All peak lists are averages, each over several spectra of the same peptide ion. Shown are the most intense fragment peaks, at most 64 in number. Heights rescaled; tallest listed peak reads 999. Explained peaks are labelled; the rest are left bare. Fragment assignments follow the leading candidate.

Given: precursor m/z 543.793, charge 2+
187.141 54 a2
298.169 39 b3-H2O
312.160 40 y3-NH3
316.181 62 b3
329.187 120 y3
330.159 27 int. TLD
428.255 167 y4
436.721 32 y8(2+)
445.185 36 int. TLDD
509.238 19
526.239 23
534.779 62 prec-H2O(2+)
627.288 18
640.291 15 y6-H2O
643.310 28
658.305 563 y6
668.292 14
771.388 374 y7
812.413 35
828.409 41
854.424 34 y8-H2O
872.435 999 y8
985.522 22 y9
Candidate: TITLDDVPGR
ID confidence: 99%
Intensity explained: 94%
Cleavages seen: 6 of 9
Stretches of unproven order: P8-R10

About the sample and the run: The material is from Zea mays. Fragmented using CID.